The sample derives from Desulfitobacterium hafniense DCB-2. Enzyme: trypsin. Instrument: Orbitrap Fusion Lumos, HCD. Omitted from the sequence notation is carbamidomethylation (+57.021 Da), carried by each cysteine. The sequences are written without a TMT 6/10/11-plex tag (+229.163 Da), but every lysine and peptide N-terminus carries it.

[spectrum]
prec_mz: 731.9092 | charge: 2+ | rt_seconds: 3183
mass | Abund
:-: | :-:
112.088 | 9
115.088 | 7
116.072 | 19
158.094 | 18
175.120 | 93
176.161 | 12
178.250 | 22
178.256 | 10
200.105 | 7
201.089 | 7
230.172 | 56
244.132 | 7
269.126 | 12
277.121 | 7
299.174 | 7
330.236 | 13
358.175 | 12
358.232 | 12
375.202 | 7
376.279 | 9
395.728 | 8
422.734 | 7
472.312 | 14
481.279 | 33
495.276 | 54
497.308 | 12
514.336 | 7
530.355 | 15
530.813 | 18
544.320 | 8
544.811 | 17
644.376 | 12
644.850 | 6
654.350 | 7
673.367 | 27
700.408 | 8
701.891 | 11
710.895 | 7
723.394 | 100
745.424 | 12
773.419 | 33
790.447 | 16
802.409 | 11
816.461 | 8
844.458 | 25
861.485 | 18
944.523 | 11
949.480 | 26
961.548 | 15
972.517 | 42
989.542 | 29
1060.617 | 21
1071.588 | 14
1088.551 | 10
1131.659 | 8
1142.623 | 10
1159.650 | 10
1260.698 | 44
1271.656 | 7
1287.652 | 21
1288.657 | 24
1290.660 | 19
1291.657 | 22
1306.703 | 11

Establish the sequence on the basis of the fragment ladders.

Converting the precursor at m/z 731.9092 (2+) to neutral mass gives 1461.804 Da.

y series, read from the C-terminus, beginning at water plus a proton (19.018):
y1 175.120: +156.102 = R
y3 375.202: +200.082 = a mass that would fit A + E
y ion 673.367: +298.165 = residues left unassigned
y ion 802.409: +129.042 = E
y ion 949.480: +147.071 = F
Last y ion to whole peptide (MH+): 513.33 = a mass that would fit Q + R, after taking off the terminal +229.16

The b-ion series, read from the N-terminus, with a start of 1.007 (one proton):
b1 358.232: +357.225 = Q with the terminal +229.16
b2 514.336: +156.104 = R
b4 790.447: +276.111 = a mass that would fit E + F
b5 861.485: +71.038 = A
b6 989.542: +128.057 = Q
b8 1159.650: +170.108 = a mass that would fit A + V, or G + L/I
Taking water and the last b ion from MH+ leaves 285.15 = a mass that would fit E + R, or V + W

From b 989.542, y 375.202 and the neutral mass: 99.07 = V
From b 1159.650, y 375.202 and the neutral mass: 71.03 = A
From b 1159.650, y 175.120 and the neutral mass: 129.05 = E

The peptide in the match is QRFEAQVAER, at 1461.789 Da by calculation.

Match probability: 99%
Peak annotations: immonium R-NH3 112.088; y1-NH3 158.094; y1 175.120; int(AQ) 200.105; int(EA) 201.089; cleaved tag 230.172; int(FE) 277.121; int(AQV) 299.174; a1 330.236; y3-NH3 358.175; b1 358.232; y3 375.202; b5-NH3++ 422.734; b6++ 495.276; b2-NH3 497.308; b2 514.336; b7++ 544.811; b3-NH3 644.376; b9++ 644.850; y6 673.367; prec-NH3++ 723.394; b4-NH3 773.419; b4 790.447; y7 802.409; b5-NH3 844.458; b5 861.485; y8 949.480; a6 961.548; b6-NH3 972.517; b6 989.542; b7-NH3 1071.588; y9-NH3 1088.551; a8 1131.659; b8-NH3 1142.623; b8 1159.650; b9-NH3 1271.656